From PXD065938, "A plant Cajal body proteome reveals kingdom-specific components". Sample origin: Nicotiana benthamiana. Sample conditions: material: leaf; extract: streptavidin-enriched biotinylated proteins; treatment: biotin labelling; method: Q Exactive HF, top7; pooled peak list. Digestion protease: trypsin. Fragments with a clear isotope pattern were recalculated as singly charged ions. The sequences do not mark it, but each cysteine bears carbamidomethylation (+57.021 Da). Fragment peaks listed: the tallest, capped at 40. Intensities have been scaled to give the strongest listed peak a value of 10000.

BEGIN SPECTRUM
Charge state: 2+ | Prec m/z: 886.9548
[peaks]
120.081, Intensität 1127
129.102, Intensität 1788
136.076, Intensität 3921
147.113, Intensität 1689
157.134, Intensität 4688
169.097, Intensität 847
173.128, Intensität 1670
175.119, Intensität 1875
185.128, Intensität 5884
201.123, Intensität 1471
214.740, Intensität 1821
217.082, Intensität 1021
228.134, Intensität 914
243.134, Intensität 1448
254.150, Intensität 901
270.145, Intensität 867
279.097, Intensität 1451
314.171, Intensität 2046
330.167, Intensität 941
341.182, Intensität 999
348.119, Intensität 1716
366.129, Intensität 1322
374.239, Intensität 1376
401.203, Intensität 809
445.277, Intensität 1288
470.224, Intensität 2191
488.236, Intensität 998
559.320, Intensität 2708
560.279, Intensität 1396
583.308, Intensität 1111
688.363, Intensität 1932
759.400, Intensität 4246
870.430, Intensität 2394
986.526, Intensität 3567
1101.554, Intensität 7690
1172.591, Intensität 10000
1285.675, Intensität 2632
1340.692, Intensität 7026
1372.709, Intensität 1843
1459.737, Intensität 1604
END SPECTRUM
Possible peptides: {"ALESSLADVQAENANLK": "99%"}
PTMs: none; Elemental formula: C74H125N21O29; Mass error: -0.1 ppm; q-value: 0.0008; Neutral mass: 1771.895 Da
Labelled peaks: 147.113 is y(1), 374.239 is y(3), 445.277 is y(4), 559.320 is y(5), 688.363 is y(6), 759.400 is y(7), 986.526 is y(9), 1101.554 is y(10), 1172.591 is y(11), 1285.675 is y(12), 1372.709 is y(13), 1459.737 is y(14), 185.128 is b(2), 314.171 is b(3), 401.203 is b(4), 488.236 is b(5), 129.102 is y(1)-H2O, 870.430 is y(8)-NH3, 470.224 is b(5)-H2O, 583.308 is b(6)-H2O, 157.134 is a(2), 173.128 is int SL-CO, 201.123 is int SL, 217.082 is int ES, 228.134 is int VQ, 243.134 is int LE, 330.167 is int LES